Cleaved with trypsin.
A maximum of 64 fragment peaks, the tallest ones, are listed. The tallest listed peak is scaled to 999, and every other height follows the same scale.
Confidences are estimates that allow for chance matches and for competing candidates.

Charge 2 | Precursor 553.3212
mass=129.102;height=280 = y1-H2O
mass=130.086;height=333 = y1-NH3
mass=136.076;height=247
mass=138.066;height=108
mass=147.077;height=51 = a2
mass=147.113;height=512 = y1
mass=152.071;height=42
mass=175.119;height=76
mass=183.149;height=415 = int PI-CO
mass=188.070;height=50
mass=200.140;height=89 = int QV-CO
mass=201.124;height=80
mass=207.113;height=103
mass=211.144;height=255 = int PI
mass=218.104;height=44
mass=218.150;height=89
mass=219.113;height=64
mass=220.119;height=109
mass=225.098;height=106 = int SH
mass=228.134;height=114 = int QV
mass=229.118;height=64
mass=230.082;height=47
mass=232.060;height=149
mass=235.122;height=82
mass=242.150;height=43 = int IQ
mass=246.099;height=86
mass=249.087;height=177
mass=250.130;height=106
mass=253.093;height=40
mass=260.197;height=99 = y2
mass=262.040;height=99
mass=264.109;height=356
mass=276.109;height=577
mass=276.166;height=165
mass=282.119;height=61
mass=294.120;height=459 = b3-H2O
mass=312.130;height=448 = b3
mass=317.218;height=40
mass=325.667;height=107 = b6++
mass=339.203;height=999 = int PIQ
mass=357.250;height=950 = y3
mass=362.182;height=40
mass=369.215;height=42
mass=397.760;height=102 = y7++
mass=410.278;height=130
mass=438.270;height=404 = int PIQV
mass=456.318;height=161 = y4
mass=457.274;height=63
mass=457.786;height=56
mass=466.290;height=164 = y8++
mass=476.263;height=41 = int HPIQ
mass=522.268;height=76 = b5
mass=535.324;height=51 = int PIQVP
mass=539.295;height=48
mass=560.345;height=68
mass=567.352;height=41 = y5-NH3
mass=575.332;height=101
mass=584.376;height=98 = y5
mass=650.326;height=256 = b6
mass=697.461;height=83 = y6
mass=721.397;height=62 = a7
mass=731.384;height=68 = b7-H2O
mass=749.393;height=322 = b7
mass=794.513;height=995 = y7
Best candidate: SSHPIQVPIK (prob. 99%)
Modified residues: none
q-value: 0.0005
From protein: Aminopeptidase (PTSG_02947, F2U3T3)
Taxon: Salpingoeca rosetta
Observed mass: 1104.628 Da